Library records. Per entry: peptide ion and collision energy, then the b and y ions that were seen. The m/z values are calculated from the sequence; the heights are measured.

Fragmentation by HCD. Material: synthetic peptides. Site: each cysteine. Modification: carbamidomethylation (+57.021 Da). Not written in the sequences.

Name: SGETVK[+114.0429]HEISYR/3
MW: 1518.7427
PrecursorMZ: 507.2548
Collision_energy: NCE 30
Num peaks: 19
145.061 33 b2
175.119 6 y1
274.103 14 b3
338.182 3 y2
375.151 5 b4
402.704 12 y6(2+)
425.214 20 y3
427.212 3 b7(2+)
474.219 2 b5
491.733 2 b8(2+)
523.773 50 y7(2+)
538.298 20 y4
573.307 33 y8(2+)
623.831 100 y9(2+)
667.341 27 y5
688.352 41 y10(2+)
716.863 39 y11(2+)
804.400 38 y6
1046.538 9 y7

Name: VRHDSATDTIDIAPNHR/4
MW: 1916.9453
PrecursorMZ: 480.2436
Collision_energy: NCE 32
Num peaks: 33
175.119 13 y1
254.635 7 b4(2+)
256.177 4 b2
262.140 30 y4(2+)
297.659 11 y5(2+)
298.151 17 b5(2+)
333.670 7 b6(2+)
354.201 2 y6(2+)
366.184 1 b10(3+)
384.193 5 b7(2+)
393.236 3 b3
411.714 3 y7(2+)
426.221 11 y3
441.707 33 b8(2+)
468.257 2 y8(2+)
492.231 40 b9(2+)
508.263 7 b4
518.780 1 y9(2+)
523.274 100 y4
548.773 4 b10(2+)
576.294 2 y10(2+)
594.311 28 y5
606.286 55 b11(2+)
626.818 1 y11(2+)
662.336 1 y12(2+)
662.828 3 b12(2+)
666.332 8 b6
707.395 8 y6
767.379 3 b7
822.422 11 y7
882.406 6 b8
983.454 4 b9
1211.565 5 b11

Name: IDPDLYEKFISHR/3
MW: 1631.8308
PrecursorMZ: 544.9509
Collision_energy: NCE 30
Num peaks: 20
175.119 13 y1
229.118 24 b2
312.178 4 y2
326.171 9 b3
330.185 4 y5(2+)
394.232 2 y6(2+)
399.210 16 y3
458.754 4 y7(2+)
487.745 2 b8(2+)
512.294 11 y4
540.285 7 y8(2+)
596.827 17 y9(2+)
654.341 17 y10(2+)
659.362 17 y5
702.867 100 y11(2+)
717.345 1 b6
760.381 22 y12(2+)
787.457 10 y6
916.500 11 y7
1079.563 5 y8